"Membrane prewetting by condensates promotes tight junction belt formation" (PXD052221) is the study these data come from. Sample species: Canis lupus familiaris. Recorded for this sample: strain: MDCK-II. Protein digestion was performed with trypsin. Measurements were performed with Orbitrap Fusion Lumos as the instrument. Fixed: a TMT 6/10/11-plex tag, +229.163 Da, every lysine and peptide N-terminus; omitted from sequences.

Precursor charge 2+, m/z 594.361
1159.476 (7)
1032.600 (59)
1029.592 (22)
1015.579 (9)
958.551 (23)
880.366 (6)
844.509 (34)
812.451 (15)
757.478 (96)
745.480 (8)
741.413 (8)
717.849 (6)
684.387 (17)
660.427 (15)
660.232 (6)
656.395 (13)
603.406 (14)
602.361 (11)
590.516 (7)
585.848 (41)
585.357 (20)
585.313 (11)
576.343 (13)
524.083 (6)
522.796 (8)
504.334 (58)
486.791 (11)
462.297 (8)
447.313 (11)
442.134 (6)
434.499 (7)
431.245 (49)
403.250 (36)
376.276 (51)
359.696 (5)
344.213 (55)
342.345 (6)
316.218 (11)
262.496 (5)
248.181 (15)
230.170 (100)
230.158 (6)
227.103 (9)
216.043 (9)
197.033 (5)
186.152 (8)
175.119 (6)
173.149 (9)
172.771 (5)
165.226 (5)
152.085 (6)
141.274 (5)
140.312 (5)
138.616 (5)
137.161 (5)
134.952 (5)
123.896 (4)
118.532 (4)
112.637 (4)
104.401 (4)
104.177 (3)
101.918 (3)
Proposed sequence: NSPGVGAK, 0.99
Modified residues: only the fixed ones
Chemical formula: C46[13C]8H92N12[15N]2O15
Calculated monoisotopic mass: 1186.7076 Da
Matched intensity: 63%
Bond coverage: 7 of 7
Observed mass: 1186.707 Da
Marked peaks:
1159.476 (7) none
1032.600 (59) none
1029.592 (22) none
1015.579 (9) none
958.551 (23) none
880.366 (6) none
844.509 (34) y7
812.451 (15) b7
757.478 (96) y6
745.480 (8) none
741.413 (8) b6
717.849 (6) none
684.387 (17) b5
660.427 (15) y5
660.232 (6) none
656.395 (13) a5
603.406 (14) y4
602.361 (11) none
590.516 (7) none
585.848 (41) parent-NH3++
585.357 (20) parent-H2O++
585.313 (11) none
576.343 (13) none
524.083 (6) none
522.796 (8) none
504.334 (58) y3
486.791 (11) none
462.297 (8) none
447.313 (11) y2
442.134 (6) none
434.499 (7) none
431.245 (49) b2
403.250 (36) a2
376.276 (51) y1
359.696 (5) none
344.213 (55) b1
342.345 (6) none
316.218 (11) a1
262.496 (5) none
248.181 (15) none
230.170 (100) intact tag
230.158 (6) none
227.103 (9) none
216.043 (9) none
197.033 (5) none
186.152 (8) none
175.119 (6) none
173.149 (9) none
172.771 (5) none
165.226 (5) none
152.085 (6) none
141.274 (5) none
140.312 (5) none
138.616 (5) none
137.161 (5) none
134.952 (5) none
123.896 (4) none
118.532 (4) none
112.637 (4) none
104.401 (4) none
104.177 (3) none
101.918 (3) none